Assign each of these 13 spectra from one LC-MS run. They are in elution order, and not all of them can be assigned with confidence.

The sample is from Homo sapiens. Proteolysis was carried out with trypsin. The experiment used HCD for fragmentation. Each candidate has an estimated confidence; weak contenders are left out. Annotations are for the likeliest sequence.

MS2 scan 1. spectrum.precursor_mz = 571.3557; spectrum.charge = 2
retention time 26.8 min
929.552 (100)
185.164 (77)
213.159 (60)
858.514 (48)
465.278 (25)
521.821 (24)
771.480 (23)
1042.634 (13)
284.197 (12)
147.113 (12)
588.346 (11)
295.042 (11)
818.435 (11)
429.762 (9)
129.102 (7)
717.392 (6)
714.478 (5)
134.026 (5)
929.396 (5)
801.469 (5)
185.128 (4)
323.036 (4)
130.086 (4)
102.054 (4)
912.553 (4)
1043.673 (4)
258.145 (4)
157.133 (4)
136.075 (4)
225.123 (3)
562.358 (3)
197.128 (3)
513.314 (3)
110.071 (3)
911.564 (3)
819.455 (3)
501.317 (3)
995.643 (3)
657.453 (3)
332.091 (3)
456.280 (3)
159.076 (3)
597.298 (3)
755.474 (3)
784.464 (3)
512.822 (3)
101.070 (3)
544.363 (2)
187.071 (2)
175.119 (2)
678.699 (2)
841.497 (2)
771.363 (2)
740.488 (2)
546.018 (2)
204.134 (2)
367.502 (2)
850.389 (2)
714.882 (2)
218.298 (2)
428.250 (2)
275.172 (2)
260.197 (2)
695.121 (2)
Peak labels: y1 +K at 147.113, y2 +Q at 275.172, y7 at 771.480, y8 +S at 858.514, y8 2+ at 429.762, y9 +A at 929.552, y9 2+ at 465.278, y10 +L at 1042.634, y10 2+ at 521.821, b2 +VL at 213.159, b3 +A at 284.197, b5 +SG at 428.250, y1-H2O at 129.102, y1-NH3 at 130.086, y2-NH3 at 258.145, a2 at 185.164, LA-CO internal at 157.133, AS internal at 159.076, LA internal at 185.128, imm Q at 101.070
Call: VLASGGLRIQK
Posterior probability: 99%
Also possible: none
Elemental formula: C50H92N16O14
Source protein: Protein sidekick-1 (SDK1, Q7Z5N4)
Neutral mass: 1140.697 Da

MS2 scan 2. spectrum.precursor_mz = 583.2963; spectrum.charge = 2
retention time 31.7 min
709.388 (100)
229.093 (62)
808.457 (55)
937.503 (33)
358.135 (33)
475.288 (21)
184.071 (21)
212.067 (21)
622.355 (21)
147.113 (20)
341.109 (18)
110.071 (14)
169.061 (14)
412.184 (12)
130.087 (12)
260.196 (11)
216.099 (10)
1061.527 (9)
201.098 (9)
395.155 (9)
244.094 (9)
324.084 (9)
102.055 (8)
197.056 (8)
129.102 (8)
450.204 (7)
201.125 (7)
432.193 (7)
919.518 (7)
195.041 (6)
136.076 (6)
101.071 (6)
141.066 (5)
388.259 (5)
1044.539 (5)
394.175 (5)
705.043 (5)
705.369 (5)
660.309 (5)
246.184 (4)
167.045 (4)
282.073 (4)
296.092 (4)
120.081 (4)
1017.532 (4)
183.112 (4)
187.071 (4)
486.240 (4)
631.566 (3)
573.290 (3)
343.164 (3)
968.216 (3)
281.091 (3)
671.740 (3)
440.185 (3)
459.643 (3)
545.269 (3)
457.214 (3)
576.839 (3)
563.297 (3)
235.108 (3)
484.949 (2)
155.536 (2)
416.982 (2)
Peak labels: y1 +K at 147.113, y2 +I at 260.196, y3 +Q at 388.259, y4 +S at 475.288, y5 +F at 622.355, y6 +S at 709.388, y7 +V at 808.457, y8 +E at 937.503, b2 +NN at 229.093, b3 +E at 358.135, y1-H2O at 129.102, y1-NH3 at 130.087, b2-NH3 at 212.067, b3-NH3 at 341.109, a2 at 201.098, SQ internal at 216.099, SF internal at 235.108, NE internal at 244.094, imm Q at 101.071, imm E at 102.055, imm F at 120.081
Call: NNEVSFSQIK
Posterior probability: 99%
Also possible: none
Elemental formula: C50H80N14O18
Source protein: Receptor-type tyrosine-protein phosphatase eta (PTPRJ, Q12913)
Neutral mass: 1164.578 Da

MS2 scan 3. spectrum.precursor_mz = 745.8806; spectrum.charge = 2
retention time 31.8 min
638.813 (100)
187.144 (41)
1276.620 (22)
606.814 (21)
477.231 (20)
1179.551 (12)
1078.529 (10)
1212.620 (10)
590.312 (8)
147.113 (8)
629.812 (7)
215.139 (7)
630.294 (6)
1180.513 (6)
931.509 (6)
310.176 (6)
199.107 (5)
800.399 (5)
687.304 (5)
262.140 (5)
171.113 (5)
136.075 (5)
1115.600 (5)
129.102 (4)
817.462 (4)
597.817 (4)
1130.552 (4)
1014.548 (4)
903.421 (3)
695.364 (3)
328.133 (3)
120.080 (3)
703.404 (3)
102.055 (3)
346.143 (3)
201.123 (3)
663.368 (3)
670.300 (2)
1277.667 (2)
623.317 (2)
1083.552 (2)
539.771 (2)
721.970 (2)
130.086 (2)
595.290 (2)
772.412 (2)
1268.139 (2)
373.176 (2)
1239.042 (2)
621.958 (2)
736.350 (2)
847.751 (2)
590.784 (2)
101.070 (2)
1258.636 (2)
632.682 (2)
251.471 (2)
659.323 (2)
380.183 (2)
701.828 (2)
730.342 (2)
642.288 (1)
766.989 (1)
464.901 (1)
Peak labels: y1 +K at 147.113, y2 +D at 262.140, y4 +SQ at 477.231, y5 +I at 590.312, y6 +L at 703.404, y9 +M(ox)NN at 1078.529, y9 2+ at 539.771, y10 +T at 1179.551, y11 +P at 1276.620, y11 2+ at 638.813, y12 2+ +L at 695.364, b2 +TL at 215.139, b9 at 1014.548, y1-H2O at 129.102, y1-NH3 at 130.086, y3-NH3 at 373.176, y7-NH3 at 800.399, y11-CH4SO at 1212.620, y11-CH4SO 2+ at 606.814, y11-H2O 2+ at 629.812, y11-NH3 2+ at 630.294, b10-H2O at 1083.552, a2 at 187.144, PT-CO internal at 171.113, PT internal at 199.107, IS internal at 201.123, PTM(ox)-H2O internal at 328.133, PTM(ox) internal at 346.143, imm Q at 101.070
Call: TLPTM(ox)NNLISQDK
Posterior probability: 99%
Also possible: none
Elemental formula: C62H107N17O23S
Source protein: E3 ubiquitin-protein ligase RNF213 (RNF213, Q63HN8)
Neutral mass: 1489.747 Da

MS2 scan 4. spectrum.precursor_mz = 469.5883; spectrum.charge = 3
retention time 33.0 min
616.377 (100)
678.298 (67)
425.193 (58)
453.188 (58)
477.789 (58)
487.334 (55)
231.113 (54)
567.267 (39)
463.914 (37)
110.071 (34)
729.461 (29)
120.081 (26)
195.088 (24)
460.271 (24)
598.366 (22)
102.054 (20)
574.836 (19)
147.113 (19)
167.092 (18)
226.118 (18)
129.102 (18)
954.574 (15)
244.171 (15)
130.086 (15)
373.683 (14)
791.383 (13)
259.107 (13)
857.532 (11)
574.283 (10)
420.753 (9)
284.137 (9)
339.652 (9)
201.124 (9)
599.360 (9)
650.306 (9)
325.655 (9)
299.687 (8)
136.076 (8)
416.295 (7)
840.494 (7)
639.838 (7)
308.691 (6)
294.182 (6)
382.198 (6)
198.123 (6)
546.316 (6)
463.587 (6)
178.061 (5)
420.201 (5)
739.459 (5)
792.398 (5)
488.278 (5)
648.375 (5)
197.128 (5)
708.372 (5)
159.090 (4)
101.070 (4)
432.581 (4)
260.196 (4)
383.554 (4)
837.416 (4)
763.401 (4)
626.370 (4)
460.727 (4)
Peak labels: y1 +K at 147.113, y2 +I at 260.196, y3 +R at 416.295, y4 +A at 487.334, y4 2+ at 244.171, y5 +E at 616.377, y5 2+ at 308.691, y6 +I at 729.461, y8 +PQ at 954.574, y8 2+ at 477.789, y9 2+ +H at 546.316, y10 3+ +G at 383.554, y11 3+ +F at 432.581, b2 +(pyro)-QF at 259.107, b4 +GH at 453.188, b6 +PQ at 678.298, b6 2+ at 339.652, b7 +I at 791.383, b10 2+ +EAR at 574.283, y1-H2O at 129.102, y1-NH3 at 130.086, y5-H2O at 598.366, y5-H2O 2+ at 299.687, y7-NH3 at 840.494, y7-NH3 2+ at 420.753, a2 at 231.113, a4 at 425.193, a6 at 650.306, precursor-H2O 3+ at 463.587, precursor-NH3 3+ at 463.914, GH-CO internal at 167.092, GH internal at 195.088, PQ-CO internal at 198.123, PQ internal at 226.118, GHPQ internal at 420.201, imm Q at 101.070, imm E at 102.054, imm H at 110.071, imm F at 120.081
Call: (pyro)-QFGHPQIEARIK
Posterior probability: 99%
Also possible: none
Elemental formula: C64H99N19O17
Source protein: Spectrin beta chain, erythrocytic (SPTB, P11277)
Neutral mass: 1405.743 Da

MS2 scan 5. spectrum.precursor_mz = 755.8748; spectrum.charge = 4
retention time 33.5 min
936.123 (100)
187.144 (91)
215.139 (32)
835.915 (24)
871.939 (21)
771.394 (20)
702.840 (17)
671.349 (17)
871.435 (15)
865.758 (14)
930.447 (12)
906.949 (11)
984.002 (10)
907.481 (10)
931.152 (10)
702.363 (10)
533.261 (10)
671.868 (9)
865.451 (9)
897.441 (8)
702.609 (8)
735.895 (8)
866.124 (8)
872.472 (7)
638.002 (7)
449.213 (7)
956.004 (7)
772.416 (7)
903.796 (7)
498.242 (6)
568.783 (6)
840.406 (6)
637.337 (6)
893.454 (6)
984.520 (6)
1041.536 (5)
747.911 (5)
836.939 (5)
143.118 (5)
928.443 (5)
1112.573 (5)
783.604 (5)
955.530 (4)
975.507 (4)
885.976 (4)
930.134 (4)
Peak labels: y11 2+ at 671.349, y13 2+ +AE at 771.394, y14 2+ +E at 835.915, y15 2+ +A at 871.435, y16 2+ +A at 906.949, y26 3+ at 936.123, b2 +TL at 215.139, b17 2+ at 840.406, a2 at 187.144, y15 2+ isotope at 871.939
Call: TLPN(deam)GRDALDGPAAEAEPEHSFDGLRRK
Posterior probability: 90%
Also possible: none
Elemental formula: C128H202N40O45
Source protein: Plectin (PLEC, Q15149)
Neutral mass: 3019.470 Da

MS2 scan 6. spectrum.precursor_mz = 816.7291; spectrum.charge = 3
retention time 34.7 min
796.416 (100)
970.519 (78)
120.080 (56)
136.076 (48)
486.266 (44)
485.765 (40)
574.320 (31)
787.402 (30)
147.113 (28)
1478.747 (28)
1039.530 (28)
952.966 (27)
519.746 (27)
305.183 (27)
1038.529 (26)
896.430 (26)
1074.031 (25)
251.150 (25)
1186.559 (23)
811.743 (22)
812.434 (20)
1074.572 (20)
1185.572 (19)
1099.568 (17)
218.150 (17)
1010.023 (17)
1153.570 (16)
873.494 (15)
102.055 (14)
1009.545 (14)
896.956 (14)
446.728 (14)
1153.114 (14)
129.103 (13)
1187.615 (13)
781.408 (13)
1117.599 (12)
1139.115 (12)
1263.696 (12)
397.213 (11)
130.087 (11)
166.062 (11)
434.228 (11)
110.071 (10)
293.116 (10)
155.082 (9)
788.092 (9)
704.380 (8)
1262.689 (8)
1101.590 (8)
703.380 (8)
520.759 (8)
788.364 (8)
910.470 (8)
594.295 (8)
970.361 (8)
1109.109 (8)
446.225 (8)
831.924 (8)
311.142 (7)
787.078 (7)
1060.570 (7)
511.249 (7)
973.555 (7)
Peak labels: y1 +K at 147.113, y2 +A at 218.150, y6 at 574.320, y10 at 970.519, y10 2+ at 485.765, y11 +E at 1099.568, b2 +IH at 251.150, b10 2+ at 519.746, y1-H2O at 129.103, y1-NH3 at 130.087, b9-H2O 2+ at 446.225, imm E at 102.055, imm H at 110.071, imm F at 120.080, imm Y at 136.076, b9-H2O 2+ isotope at 446.728, y10 2+ isotope at 486.266
Call: IHPSTSASQEFYEPGLEPSATAK isolated at M+1
Posterior probability: 90%
Also possible: none
Elemental formula: C108H163N27O38
Source protein: Nesprin-1 (SYNE1, Q8NF91)
Neutral mass: 2447.165 Da (M+1 peak)

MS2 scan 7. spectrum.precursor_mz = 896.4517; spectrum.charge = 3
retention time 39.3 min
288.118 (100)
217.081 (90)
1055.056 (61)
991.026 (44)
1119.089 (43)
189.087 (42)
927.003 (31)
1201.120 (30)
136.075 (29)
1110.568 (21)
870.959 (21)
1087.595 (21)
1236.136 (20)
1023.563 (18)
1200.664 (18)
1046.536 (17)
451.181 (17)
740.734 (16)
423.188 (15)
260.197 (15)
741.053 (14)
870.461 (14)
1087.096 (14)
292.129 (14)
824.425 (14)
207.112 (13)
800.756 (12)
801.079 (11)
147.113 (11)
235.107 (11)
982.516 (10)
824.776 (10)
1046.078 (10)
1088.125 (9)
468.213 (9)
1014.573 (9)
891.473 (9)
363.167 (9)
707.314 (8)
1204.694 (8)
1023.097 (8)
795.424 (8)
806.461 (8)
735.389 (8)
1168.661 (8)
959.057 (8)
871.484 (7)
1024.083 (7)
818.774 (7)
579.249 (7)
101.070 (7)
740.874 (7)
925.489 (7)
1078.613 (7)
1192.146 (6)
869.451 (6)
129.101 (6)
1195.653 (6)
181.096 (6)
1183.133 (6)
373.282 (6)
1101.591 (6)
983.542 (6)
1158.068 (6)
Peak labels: y1 +K at 147.113, y2 +L at 260.197, y3 +L at 373.282, y14 2+ at 870.461, y15 2+ +I at 927.003, y16 2+ +Q at 991.026, y17 2+ +Q at 1055.056, y18 2+ +Q at 1119.089, y20 2+ +AY at 1236.136, y20 3+ at 824.425, b2 +SE at 217.081, b3 +A at 288.118, b4 +Y at 451.181, y1-H2O at 129.101, y16-NH3 2+ at 982.516, y17-NH3 2+ at 1046.536, y18-NH3 2+ at 1110.568, a2 at 189.087, a4 at 423.188, AY-CO internal at 207.112, AY internal at 235.107, YQ internal at 292.129, AYQ internal at 363.167, imm Q at 101.070, imm Y at 136.075, y14 2+ isotope at 870.959
Call: SEAYQQQIEM(ox)ERLNHQAELLLK
Posterior probability: 90%
Also possible: none
Elemental formula: C115H187N33O39S
Source protein: Dystonin (DST, Q03001)
Neutral mass: 2686.333 Da

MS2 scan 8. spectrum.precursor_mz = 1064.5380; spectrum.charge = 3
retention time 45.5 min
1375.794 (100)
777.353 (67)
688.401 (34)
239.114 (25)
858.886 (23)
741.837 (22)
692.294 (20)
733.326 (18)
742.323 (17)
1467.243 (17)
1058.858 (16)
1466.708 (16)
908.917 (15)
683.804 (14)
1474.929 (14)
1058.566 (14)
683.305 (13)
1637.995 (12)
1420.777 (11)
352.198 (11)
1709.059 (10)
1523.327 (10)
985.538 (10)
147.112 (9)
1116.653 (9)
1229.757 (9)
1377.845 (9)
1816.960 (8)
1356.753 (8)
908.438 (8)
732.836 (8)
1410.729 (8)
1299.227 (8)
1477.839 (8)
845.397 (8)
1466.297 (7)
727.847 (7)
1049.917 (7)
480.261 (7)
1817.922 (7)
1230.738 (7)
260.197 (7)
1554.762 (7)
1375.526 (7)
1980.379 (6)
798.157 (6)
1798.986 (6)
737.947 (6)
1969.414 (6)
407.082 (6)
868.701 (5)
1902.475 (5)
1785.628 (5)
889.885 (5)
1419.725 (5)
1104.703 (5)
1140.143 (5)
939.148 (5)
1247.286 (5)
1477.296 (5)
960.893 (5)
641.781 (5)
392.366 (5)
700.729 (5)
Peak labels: y1 +K at 147.112, y2 +I at 260.197, y12 at 1375.794, y12 2+ at 688.401, b2 +TH at 239.114, b3 +I at 352.198, b4 +Q at 480.261, b11 2+ at 641.781, b12 2+ +T at 692.294, b13 2+ +V at 741.837, b14 2+ +A at 777.353, b15 2+ +Y at 858.886, b13-H2O 2+ at 732.836, b13-NH3 2+ at 733.326
Call: THIQDNHDGTYTVAYVPDVTGRYTILIK isolated at M+1
Posterior probability: 85%
Also possible: none
Elemental formula: C143H220N38O45
Source protein: Filamin-A (FLNA, P21333)
Neutral mass: 3190.592 Da (M+1 peak)

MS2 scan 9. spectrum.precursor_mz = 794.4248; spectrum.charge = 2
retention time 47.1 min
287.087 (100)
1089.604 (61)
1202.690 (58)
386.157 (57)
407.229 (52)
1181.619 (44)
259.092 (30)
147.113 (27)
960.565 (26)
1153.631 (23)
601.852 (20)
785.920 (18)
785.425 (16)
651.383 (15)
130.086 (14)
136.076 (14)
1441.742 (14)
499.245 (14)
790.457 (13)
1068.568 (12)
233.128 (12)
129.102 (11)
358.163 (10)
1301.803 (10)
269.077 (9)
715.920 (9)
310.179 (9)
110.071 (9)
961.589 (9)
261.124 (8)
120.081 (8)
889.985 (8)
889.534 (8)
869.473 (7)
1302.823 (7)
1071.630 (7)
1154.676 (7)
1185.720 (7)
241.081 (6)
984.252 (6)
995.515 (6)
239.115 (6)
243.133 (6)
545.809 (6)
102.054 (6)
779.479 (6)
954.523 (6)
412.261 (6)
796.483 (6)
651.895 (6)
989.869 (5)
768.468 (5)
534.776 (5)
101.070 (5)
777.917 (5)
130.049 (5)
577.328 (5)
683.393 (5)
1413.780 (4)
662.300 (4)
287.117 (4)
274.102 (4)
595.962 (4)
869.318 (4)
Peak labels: y1 +K at 147.113, y2 +Y at 310.179, y3 +P at 407.229, y6 +RNL at 790.457, y7 +V at 889.534, y8 +A at 960.565, y9 +E at 1089.604, y10 +I at 1202.690, y10 2+ at 601.852, y11 2+ +V at 651.383, b2 +(ac)-DE at 287.087, b3 +V at 386.157, b4 +I at 499.245, b9 2+ at 534.776, b10 +L at 1181.619, b12 +PY at 1441.742, y1-H2O at 129.102, y1-NH3 at 130.086, y12-NH3 at 1413.780, b2-H2O at 269.077, a1 at 130.049, a2 at 259.092, a3 at 358.163, a10 at 1153.631, precursor-H2O 2+ at 785.425, precursor-NH3 2+ at 785.920, PY-CO internal at 233.128, IE internal at 243.133, PY internal at 261.124, imm E at 102.054, imm Y at 136.076
Call: (ac)-DEVIEAVRNLPYK
Posterior probability: 99%
Also possible: none
Elemental formula: C71H114N18O23
Source protein: Collagen alpha-1(XIV) chain (COL14A1, Q05707)
Neutral mass: 1586.835 Da

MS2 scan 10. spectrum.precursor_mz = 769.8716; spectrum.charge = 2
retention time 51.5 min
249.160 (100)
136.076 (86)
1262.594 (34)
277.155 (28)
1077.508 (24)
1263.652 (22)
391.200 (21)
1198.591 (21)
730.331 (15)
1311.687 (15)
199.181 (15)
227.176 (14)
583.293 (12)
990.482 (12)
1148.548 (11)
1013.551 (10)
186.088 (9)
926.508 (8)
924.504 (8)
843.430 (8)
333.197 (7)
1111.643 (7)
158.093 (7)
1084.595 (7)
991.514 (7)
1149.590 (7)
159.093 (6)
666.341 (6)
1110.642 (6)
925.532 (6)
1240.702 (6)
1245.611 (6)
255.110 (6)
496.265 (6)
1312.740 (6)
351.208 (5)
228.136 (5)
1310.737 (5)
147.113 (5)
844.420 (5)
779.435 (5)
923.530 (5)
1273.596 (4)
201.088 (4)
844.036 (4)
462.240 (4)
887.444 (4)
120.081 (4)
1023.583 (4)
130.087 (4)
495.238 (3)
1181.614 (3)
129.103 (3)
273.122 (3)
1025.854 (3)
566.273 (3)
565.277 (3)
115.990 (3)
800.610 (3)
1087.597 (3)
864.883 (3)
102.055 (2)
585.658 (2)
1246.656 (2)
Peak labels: y1 +K at 147.113, y2 +W at 333.197, y3 +Y at 496.265, y4 +S at 583.293, y5 +M(ox) at 730.331, y7 +FI at 990.482, y8 +S at 1077.508, y9 +A at 1148.548, y10 +N at 1262.594, b2 +YI at 277.155, b3 +N at 391.200, b4 +A at 462.240, y1-H2O at 129.103, y1-NH3 at 130.087, y4-H2O at 565.277, y9-NH3 2+ at 566.273, y10-CH4SO at 1198.591, y11-CH4SO at 1311.687, a2 at 249.160, NA-CO internal at 158.093, NA internal at 186.088, IN internal at 228.136, NAS-H2O internal at 255.110, NAS internal at 273.122, imm F at 120.081, imm Y at 136.076, imm W at 159.093
Call: YINASFIM(ox)SYWK
Posterior probability: 99%
Also possible: none
Elemental formula: C74H103N15O19S
Source protein: Receptor-type tyrosine-protein phosphatase C (PTPRC, P08575)
Neutral mass: 1537.729 Da

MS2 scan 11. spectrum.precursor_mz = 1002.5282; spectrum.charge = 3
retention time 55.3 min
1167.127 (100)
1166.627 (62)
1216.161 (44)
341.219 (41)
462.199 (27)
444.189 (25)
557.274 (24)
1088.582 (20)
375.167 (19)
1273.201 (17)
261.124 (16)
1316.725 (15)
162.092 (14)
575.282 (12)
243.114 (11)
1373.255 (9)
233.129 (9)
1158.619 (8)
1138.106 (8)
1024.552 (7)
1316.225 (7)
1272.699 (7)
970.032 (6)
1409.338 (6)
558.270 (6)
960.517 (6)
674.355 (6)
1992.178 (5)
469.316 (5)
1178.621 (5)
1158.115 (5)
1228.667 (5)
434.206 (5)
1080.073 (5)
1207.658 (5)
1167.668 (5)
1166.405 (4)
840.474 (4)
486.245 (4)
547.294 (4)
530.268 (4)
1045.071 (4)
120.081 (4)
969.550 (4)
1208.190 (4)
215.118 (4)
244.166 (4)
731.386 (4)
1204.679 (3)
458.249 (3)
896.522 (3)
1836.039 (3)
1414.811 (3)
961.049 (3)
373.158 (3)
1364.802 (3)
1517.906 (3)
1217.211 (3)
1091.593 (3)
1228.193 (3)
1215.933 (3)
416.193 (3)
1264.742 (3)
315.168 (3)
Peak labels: y2 +PK at 244.166, y3 +P at 341.219, y4 +K at 469.316, y16 2+ at 960.517, y17 2+ +Q at 1024.552, y18 2+ +Q at 1088.582, y19 2+ +V at 1138.106, y20 2+ +G at 1166.627, y21 2+ +V at 1216.161, y22 2+ +L at 1272.699, y23 2+ +S at 1316.225, y24 2+ +N at 1373.255, b2 +(ac)-FA at 261.124, b3 +N at 375.167, b4 +S at 462.199, b5 +L at 575.282, b6 +V at 674.355, y18-NH3 2+ at 1080.073, y20-NH3 2+ at 1158.115, y21-NH3 2+ at 1207.658, b2-H2O at 243.114, b4-H2O at 444.189, b5-H2O at 557.274, a1 at 162.092, a2 at 233.129, a4 at 434.206, NSL internal at 315.168, imm F at 120.081, y20-NH3 2+ isotope at 1158.619, y20 2+ isotope at 1167.127, y22 2+ isotope at 1273.201, y23 2+ isotope at 1316.725
Call: (ac)-FANSLVGVQQQLQAFNTYRTVEKPPK
Posterior probability: 90%
Also possible: none
Elemental formula: C136H213N37O40
Source protein: Spectrin beta chain, non-erythrocytic 1 (SPTBN1, Q01082)
Neutral mass: 3004.563 Da

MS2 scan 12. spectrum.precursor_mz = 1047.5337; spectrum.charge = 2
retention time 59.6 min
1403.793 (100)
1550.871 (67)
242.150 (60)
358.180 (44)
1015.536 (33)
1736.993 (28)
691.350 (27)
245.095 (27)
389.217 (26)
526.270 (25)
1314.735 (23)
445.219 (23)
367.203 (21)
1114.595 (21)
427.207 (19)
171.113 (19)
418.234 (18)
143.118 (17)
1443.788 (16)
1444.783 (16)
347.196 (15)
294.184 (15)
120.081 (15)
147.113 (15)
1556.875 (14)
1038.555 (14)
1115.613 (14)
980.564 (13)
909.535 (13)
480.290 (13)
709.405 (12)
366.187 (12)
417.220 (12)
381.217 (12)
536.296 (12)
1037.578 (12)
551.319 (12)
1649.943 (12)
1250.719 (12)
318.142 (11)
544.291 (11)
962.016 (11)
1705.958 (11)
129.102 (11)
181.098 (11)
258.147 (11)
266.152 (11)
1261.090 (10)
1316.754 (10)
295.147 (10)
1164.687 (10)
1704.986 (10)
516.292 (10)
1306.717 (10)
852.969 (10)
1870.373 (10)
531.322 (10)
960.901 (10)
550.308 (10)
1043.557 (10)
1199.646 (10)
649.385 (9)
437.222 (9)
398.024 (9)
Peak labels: y1 +K at 147.113, y3 +YG at 367.203, y4 +L at 480.290, y5 +A at 551.319, b2 +M(ox)P at 245.095, b3 +L at 358.180, b4 +S at 445.219, b6 +VF at 691.350, y1-H2O at 129.102, b2-CH4SO at 181.098, b3-CH4SO at 294.184, b4-CH4SO at 381.217, b4-H2O at 427.207, b5-H2O at 526.270, a4 at 417.220, precursor-CH4SO 2+ at 1015.536, SLG internal at 258.147, imm F at 120.081
Call: M(ox)PLSVFPYYASLGTALYGK
Posterior probability: 90%
Also possible: none
Elemental formula: C100H148N20O27S
Source protein: Protein mono-ADP-ribosyltransferase PARP14 (PARP14, Q460N5)
Neutral mass: 2093.053 Da

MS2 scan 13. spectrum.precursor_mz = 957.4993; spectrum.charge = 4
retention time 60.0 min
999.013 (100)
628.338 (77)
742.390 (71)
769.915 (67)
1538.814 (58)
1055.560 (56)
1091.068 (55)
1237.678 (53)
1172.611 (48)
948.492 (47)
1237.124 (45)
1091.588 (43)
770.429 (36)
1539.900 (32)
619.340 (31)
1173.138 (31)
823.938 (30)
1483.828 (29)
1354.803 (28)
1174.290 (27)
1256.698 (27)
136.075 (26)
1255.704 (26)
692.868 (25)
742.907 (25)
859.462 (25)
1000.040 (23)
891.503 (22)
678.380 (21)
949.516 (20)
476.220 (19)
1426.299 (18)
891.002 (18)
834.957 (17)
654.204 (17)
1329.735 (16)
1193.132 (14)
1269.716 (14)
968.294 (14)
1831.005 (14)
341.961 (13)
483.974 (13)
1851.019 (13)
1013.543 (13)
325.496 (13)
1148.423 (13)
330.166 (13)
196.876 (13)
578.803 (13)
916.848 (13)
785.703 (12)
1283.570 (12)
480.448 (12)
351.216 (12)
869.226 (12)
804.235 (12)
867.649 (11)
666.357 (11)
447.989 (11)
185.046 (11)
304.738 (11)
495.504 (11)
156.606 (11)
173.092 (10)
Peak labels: y13 at 1538.814, y13 2+ at 769.915, y16 2+ +DLE at 948.492, y17 2+ +T at 999.013, y17 3+ at 666.357, y18 2+ +L at 1055.560, y19 2+ +A at 1091.068, y20 2+ +Y at 1172.611, y21 2+ +E at 1237.124, b12 2+ at 628.338, b14 2+ +VE at 742.390, b15 2+ +Y at 823.938, y3-NH3 at 330.166, b6-H2O at 678.380, b12-H2O at 1237.678, b12-H2O 2+ at 619.340, AT internal at 173.092, imm Y at 136.075
Call: VPEITRTVSGNTVEYALTDLEPATEYTLRIFAEK
Posterior probability: 60%
Also possible: none
Neutral mass: 3825.968 Da